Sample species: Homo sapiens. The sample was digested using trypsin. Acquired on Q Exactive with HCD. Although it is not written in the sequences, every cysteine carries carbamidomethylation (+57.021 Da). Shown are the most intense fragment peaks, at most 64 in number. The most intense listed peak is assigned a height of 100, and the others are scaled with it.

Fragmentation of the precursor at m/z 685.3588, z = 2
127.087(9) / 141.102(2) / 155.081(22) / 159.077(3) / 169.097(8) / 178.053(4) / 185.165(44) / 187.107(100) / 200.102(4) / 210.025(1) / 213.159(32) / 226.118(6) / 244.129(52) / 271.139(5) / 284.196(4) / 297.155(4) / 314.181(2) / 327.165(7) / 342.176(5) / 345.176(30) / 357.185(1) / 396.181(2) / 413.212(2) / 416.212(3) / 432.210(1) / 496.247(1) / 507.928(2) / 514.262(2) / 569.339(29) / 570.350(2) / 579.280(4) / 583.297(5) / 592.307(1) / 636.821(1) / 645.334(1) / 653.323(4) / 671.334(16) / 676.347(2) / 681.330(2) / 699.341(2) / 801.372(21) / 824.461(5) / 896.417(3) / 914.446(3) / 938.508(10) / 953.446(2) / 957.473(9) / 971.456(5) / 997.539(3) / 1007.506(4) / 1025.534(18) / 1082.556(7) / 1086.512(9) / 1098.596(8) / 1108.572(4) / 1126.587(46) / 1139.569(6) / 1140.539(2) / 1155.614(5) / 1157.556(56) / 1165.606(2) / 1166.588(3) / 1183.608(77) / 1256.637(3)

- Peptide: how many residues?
  14 residues.

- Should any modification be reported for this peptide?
  None to report.

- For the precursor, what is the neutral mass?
  First m/z − 1.00728, then × 2: 1368.703 Da.

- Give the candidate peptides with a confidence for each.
  IVAERPGTNSTGPA (99%)

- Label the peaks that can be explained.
  187.107: y2 | 244.129: y3 | 345.176: y4 | 432.210: y5 | 801.372: y9 | 957.473: y10 | 1086.512: y11 | 1157.556: y12 | 579.280: y12(2+) | 213.159: b2 | 284.196: b3 | 569.339: b5 | 824.461: b8 | 938.508: b9 | 1025.534: b10 | 1126.587: b11 | 1183.608: b12 | 592.307: b12(2+) | 169.097: y2-H2O | 226.118: y3-H2O | 327.165: y4-H2O | 1108.572: b11-H2O | 1166.588: b12-NH3 | 583.297: b12-H2O(2+) | 185.165: a2 | 997.539: a10 | 1155.614: a12 | 676.347: p-H2O(2+) | 127.087: internal-PG-CO | 155.081: internal-PG | 159.077: internal-GT | 357.185: internal-AER

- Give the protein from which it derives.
  Transcription intermediary factor 1-beta (TRIM28, Q13263), residues 408 to 421.